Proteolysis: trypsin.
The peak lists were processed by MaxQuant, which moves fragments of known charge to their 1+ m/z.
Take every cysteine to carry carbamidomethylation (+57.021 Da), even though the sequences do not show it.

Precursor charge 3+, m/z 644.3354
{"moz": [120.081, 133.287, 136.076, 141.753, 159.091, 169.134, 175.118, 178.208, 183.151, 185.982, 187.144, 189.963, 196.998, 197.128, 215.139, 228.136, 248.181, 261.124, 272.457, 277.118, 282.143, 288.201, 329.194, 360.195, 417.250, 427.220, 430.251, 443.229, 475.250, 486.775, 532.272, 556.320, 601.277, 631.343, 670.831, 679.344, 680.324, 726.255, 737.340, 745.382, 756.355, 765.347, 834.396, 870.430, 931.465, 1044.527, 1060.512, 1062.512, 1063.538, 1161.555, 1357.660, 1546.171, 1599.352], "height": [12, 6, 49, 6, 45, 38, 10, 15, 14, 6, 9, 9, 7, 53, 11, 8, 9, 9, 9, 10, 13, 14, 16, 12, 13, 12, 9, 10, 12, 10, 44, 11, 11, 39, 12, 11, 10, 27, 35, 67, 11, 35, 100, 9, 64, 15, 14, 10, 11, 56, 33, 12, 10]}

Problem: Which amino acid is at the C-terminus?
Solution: Arginine (R)

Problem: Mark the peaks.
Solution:
175.118  y1
288.201  y2
417.250  y3
532.272  y4
631.343  y5
745.382  y6
931.465  y7
1060.512  y8
1161.555  y9
1357.660  y11
679.344  y11++
215.139  b2
475.250  b4
670.831  y11-NH3++
197.128  b2-H2O
360.195  b3-H2O
556.320  b5-H2O
187.144  a2
261.124  int YP
427.220  int PVTE
136.076  immonium Y
159.091  immonium W

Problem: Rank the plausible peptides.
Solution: LTYPVPVTEWNVDELR (confidence 0.99)

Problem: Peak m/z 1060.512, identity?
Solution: The peak at m/z 1060.512 is y8: the last 8 residues (EWNVDELR), charge 1+.

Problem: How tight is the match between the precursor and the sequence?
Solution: Theoretical m/z 644.3352; mass error +0.4 ppm.

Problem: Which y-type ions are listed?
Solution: y1, y2, y3, y4, y5, y6, y7, y8, y9 and y11.

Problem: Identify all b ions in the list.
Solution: b2 and b4.